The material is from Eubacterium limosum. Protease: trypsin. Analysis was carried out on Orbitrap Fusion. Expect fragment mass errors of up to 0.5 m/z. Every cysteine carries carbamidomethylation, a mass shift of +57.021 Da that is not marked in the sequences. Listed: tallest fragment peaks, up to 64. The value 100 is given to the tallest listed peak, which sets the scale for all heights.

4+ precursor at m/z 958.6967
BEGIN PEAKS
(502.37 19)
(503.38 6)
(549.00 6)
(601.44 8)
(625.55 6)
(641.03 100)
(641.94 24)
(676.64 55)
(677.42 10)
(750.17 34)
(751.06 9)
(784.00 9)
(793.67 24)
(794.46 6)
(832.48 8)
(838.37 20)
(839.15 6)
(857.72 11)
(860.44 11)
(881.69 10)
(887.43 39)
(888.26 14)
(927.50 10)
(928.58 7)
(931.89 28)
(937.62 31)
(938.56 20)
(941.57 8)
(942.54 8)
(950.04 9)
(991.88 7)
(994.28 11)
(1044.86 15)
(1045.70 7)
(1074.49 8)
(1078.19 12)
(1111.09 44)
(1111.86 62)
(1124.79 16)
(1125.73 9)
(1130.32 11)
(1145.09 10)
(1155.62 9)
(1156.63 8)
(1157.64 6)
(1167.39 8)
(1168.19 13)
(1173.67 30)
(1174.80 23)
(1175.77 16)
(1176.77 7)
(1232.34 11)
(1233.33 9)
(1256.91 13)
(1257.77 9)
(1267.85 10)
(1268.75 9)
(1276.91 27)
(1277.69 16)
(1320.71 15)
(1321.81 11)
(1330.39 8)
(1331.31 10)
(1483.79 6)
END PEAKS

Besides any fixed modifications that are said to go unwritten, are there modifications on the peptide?
No modification to report.

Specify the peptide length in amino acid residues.
Peptide length = 33 residues.

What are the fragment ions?
- 502.37: y4
- 601.44: y5
- 549.00: y9++
- 641.03: y11++
- 676.64: y12++
- 793.67: y14++
- 857.72: y15++
- 937.62: y16++
- 625.55: y16+++
- 994.28: y17++
- 1044.86: y18++
- 1124.79: y19++
- 1256.91: y21++
- 838.37: y21+++
- 1330.39: y22++
- 887.43: y22+++
- 991.88: y25+++
- 1074.49: b10
- 1173.67: b11
- 1320.71: b12
- 1483.79: b13
- 1276.91: b22++
- 1155.62: b11-H2O
- 1232.34: b21-H2O++
- 1267.85: b22-H2O++
- 750.17: y13++ or y19+++
- 860.44: y7 or b8
- 503.38: y4 isotope
- 1174.80: b11 isotope
- 1321.81: b12 isotope

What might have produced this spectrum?
LNSLTDESVDVFYTCTLCQSFAPSHVCVVTPER
Estimated confidence: confident